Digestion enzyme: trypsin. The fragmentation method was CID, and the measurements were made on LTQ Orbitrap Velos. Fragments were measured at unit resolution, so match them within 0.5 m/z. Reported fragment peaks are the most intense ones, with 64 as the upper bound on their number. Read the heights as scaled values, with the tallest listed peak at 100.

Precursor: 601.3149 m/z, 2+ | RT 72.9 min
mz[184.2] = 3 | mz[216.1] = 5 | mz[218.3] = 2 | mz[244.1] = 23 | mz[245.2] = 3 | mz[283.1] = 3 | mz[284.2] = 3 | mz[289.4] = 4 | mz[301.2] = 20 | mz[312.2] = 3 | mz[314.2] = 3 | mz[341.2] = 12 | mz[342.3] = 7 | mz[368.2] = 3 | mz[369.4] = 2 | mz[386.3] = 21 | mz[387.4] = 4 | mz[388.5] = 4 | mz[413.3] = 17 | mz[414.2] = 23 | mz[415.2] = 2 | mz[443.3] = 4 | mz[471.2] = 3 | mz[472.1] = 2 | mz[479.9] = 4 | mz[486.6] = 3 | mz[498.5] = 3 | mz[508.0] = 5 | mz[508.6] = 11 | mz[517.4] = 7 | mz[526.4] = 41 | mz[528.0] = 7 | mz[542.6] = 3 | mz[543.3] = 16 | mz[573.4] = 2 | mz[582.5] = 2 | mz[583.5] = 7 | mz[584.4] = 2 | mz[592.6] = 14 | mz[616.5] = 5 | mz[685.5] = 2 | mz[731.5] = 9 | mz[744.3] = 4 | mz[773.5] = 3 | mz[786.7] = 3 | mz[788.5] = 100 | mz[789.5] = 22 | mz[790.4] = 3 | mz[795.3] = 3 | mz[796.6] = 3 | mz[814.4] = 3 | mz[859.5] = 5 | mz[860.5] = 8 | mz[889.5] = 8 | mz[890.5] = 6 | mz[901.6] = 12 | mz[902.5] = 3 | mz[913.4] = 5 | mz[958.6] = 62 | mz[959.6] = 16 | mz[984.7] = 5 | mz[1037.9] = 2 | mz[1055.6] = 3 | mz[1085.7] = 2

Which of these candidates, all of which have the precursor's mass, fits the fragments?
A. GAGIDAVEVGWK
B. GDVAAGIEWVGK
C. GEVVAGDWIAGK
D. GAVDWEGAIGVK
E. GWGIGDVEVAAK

The answer is GWGIGDVEVAAK, option E.

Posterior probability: 99%
Explained peaks: 216.1 a2+ | 218.3 y2+ | 244.1 b2+ | 283.1 b3-H2O+ | 301.2 b3+ | 386.3 a4+ | 414.2 b4+ | 415.2 b4+ iso1 | 443.3 a5+ | 471.2 b5+ | 517.4 y5+ | 592.6 parent-H2O++ | 616.5 y6+ | 685.5 b7+ | 731.5 y7+ | 788.5 y8+ | 789.5 y8+ iso1 | 814.4 b8+ | 901.6 y9+ | 902.5 y9+ iso1 | 913.4 b9+ | 958.6 y10+ | 959.6 y10+ iso1 | 984.7 b10+ | 1055.6 b11+